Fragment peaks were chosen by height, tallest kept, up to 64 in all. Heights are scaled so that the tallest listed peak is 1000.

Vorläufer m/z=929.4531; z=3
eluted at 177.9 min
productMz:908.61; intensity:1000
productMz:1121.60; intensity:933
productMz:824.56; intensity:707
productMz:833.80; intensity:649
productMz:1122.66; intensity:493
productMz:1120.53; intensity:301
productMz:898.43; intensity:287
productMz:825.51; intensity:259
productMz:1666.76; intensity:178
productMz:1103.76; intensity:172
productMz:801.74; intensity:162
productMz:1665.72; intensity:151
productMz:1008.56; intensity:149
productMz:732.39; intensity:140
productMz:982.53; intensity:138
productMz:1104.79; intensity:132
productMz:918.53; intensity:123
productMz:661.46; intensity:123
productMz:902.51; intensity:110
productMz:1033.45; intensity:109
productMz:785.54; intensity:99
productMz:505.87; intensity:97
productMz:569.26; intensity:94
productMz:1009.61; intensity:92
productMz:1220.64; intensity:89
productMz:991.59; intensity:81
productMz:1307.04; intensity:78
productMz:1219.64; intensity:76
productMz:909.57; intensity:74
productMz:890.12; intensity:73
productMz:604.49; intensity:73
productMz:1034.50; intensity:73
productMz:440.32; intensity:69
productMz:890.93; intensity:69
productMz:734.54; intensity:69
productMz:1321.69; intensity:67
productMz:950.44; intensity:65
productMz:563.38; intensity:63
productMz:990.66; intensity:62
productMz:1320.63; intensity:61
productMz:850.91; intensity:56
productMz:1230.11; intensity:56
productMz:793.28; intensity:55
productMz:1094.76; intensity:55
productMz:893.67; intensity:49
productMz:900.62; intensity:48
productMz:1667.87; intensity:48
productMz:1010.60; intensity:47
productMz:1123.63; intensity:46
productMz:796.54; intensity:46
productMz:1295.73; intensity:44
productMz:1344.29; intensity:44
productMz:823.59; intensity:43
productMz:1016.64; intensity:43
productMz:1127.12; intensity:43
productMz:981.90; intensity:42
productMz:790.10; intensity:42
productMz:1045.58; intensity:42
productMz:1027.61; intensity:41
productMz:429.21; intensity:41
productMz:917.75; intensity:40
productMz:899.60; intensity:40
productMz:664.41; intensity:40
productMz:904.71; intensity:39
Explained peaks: 440.32 [y3] | 569.26 [y4] | 732.39 [y5] | 918.53 [y6] | 1033.45 [y7] | 1120.53 [y8] | 1219.64 [y9] | 1320.63 [y10] | 1665.72 [y13] | 890.12 [y14^2] | 981.90 [y16^2] | 604.49 [b4] | 661.46 [b5] | 824.56 [b6] | 1008.56 [b8] | 1121.60 [b9] | 1666.76 [b14] | 1220.64 [y21-H2O^2] | 833.80 [y13^2 or b14^2] | 825.51 [b6+i] | 1009.61 [b8+i] | 1034.50 [y7+i] | 1122.66 [b9+i] | 1667.87 [b14+i]
Peptide call: (tmt)-VFGAGYPSLPTM(ox)TVSDWYEQHR - confident
Modified residues: a TMT 6/10/11-plex tag on the N-terminus and oxidation on M12
Calculated monoisotopic mass: 2785.3373 Da
Mass error: +0.1 ppm
Matched intensity: 57%
Cleavages seen: 13 of 21
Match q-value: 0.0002
Protein: Immunoglobulin-binding protein 1 (IGBP1, P78318)
Protein positions: 254-275
Taxon: Homo sapiens
Measured neutral mass: 2785.337 Da
Residues the ladder does not order: V1-A4, P7-S8, P10-M12, Q20-R22

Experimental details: Organism of origin: Homo sapiens. Enzyme: trypsin. Instrument used: Orbitrap Fusion Lumos. Fragmentation used: CID. Fragments were measured at unit resolution, so match them within 0.5 m/z.